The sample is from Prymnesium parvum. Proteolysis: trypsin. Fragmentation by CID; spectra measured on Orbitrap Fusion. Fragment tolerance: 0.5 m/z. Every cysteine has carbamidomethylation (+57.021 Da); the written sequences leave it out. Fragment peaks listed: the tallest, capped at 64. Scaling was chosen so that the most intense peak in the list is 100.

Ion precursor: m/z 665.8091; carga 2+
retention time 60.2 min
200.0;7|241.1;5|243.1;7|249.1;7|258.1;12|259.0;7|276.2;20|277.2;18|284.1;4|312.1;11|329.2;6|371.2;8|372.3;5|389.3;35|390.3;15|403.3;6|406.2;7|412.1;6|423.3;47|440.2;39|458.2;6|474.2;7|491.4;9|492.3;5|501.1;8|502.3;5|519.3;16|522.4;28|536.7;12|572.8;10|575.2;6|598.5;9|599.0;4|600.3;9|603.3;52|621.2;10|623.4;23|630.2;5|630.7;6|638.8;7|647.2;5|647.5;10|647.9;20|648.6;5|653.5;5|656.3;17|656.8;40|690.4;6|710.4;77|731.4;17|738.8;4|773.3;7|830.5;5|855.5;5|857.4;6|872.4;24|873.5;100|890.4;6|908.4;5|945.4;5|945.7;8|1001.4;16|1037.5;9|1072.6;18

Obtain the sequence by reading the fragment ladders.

Taking the precursor at m/z 665.8091 with its charge of 2+, we get a neutral mass of 1329.604 Da.

y ions: C-terminus first, starting mass water plus a proton (19.018):
y2 276.2: +257.2 = a gap that may be A + W, or C(+57.02) + P, or E + K/Q, or R + T (this step gives no order)
y3 423.3: +147.1 = F
y4 522.4: +99.1 = V
y5 623.4: +101.0 = T
y6 710.4: +87.0 = S
y7 873.5: +163.1 = Y
y8 1001.4: +127.9 = K/Q
y9 1072.6: +71.2 = A
End of the y ladder to MH+: 258.0 = maybe E + E

b ladder as read from the N-terminus, with a proton (1.007) as the base:
b? 458.2: +457.2 = an unresolved gap
b? 621.2: +163.0 = Y
b? 908.4: +287.2 = a gap that may be M + R, or T + W (this step gives no order)
Last b ion to whole peptide (MH+, less water): 404.2 = an unresolved gap

Together the steps give {258.0}A(K/Q)YSTVF{257.2}, with each open stretch written as its mass.

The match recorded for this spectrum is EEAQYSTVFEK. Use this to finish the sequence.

- EE: calculated 258.085, observed 258.0
- EK: calculated 257.138, observed 257.2
The peptide's calculated mass is 1329.609 Da.

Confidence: firm
Explained peaks:
mz,ion
241.1,b2-H2O
258.1,y2-H2O
276.2,y2
312.1,b3-H2O
406.2,y3-NH3
423.3,y3
440.2,b4-H2O
458.2,b4
522.4,y4
603.3,b5-H2O
621.2,b5
623.4,y5
656.8,precursor-H2O++
690.4,b6-H2O
710.4,y6
855.5,y7-H2O
873.5,y7
890.4,b8-H2O
908.4,b8
1001.4,y8
1037.5,b9-H2O
1072.6,y9